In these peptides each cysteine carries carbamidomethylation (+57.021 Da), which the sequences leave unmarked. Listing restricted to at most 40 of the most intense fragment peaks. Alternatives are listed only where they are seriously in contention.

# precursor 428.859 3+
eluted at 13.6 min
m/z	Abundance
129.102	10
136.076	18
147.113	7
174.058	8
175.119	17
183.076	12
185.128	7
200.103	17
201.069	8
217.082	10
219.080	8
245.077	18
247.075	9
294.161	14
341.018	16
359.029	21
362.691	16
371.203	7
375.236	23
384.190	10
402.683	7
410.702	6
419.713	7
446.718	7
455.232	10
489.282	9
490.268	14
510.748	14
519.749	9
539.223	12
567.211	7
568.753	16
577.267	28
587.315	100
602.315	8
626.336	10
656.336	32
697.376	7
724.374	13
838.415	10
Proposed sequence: MDEANHPDSIR 99%
Elemental formula: C51H81N17O20S
Monoisotopic mass: 1283.5564 Da
Explained intensity: 60%
Bonds covered: 9 of 10
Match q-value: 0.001
Residues whose order the peaks leave open: S9-I10
Annotation:
- y(1), 175.119
- internal-DE-CO, 217.082
- a(2), 219.080
- internal-DE, 245.077
- b(2), 247.075
- y(5)²⁺, 294.161
- y(6)²⁺, 362.691
- y(3), 375.236
- y(7)-H2O²⁺, 410.702
- y(7)²⁺, 419.713
- y(8)-NH3²⁺, 446.718
- y(8)²⁺, 455.232
- y(4), 490.268
- y(9)-H2O²⁺, 510.748
- y(9)²⁺, 519.749
- y(10)-NH3²⁺, 568.753
- y(10)²⁺, 577.267
- y(5), 587.315
- y(6), 724.374
- y(7), 838.415

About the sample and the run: Digestion: trypsin. Note that the data were acquired on Q Exactive HF with HCD fragmentation.